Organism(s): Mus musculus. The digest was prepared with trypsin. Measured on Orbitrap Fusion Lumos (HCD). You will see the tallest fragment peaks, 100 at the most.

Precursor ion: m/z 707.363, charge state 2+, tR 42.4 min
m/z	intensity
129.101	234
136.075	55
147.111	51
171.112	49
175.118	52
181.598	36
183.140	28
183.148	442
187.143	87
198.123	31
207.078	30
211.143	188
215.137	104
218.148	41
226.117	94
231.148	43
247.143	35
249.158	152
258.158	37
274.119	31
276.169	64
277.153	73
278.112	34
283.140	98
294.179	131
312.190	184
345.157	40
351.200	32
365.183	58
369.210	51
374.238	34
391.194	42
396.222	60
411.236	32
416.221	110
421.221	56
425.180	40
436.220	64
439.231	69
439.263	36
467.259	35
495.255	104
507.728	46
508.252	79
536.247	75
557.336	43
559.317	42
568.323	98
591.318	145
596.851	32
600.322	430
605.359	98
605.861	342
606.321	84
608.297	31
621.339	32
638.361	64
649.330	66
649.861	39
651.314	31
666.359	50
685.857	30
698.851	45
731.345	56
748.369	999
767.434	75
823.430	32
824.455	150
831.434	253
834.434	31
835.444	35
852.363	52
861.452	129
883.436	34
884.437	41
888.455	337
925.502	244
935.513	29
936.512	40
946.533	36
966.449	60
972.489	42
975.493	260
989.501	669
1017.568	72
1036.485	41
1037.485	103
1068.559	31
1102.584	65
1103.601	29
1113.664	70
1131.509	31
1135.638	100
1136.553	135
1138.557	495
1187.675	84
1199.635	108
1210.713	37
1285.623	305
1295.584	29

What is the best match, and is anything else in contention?
KFYNLPSNQFR
Certainty: almost certain

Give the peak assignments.
immonium Y at 136.075, y1 at 175.118, b2-H2O at 258.158, b2 at 276.169, int. YNL at 391.194, a3 at 411.236, b3-H2O at 421.221, int. FYN at 425.180, b3 at 439.231, b4-NH3 at 536.247, a5 at 638.361, b5-NH3 at 649.330, y5 at 651.314, b5 at 666.359, p-NH3^2 at 698.851, y6-NH3 at 731.345, y6 at 748.369, y7 at 861.452, y8 at 975.493, y9 at 1138.557, y10 at 1285.623

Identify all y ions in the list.
y1, y5, y6, y7, y8, y9 and y10.